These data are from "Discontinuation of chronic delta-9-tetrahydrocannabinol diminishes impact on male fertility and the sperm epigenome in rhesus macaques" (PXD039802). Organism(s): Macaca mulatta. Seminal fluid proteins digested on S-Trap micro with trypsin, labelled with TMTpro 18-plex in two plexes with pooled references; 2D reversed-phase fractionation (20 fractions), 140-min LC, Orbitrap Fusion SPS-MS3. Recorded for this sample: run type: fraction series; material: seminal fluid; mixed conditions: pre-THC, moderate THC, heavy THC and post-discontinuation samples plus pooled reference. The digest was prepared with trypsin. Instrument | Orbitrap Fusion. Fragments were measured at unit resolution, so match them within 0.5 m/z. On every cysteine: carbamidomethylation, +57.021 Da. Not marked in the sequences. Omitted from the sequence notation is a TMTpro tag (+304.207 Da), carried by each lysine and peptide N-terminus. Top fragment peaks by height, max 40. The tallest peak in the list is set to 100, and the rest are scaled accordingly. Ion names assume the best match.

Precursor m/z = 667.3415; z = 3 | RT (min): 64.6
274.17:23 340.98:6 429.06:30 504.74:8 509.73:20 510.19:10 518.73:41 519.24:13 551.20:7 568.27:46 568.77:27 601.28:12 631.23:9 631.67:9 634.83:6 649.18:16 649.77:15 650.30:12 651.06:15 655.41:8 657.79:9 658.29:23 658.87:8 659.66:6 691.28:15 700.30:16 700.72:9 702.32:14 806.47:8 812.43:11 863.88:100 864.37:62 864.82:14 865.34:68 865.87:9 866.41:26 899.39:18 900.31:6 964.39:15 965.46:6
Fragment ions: b13++ at 863.88, y7+ at 865.34, b8++ at 568.27, b7++ at 518.73, y2+ at 274.17, b7-H2O++ at 509.73, b6+ at 899.39, b10++ at 700.30, b9++ at 649.77, y8+ at 964.39, y6+ at 702.32, y5+ at 601.28, b5+ at 812.43, b12++ at 806.47, y9++ at 551.20, y8+ isotope at 965.46, b6+ isotope at 900.31
Rank 1: GSYSLSHVYTPN(+0.98)DVR
Assignment confidence: very likely, 95%
Not ruled out: none
Chemical formula: C82[13C]7H135N21[15N]2O29; Calculated monoisotopic mass: 1998.9972 Da; Mass error: +2.8 ppm; Intensity explained: 55%; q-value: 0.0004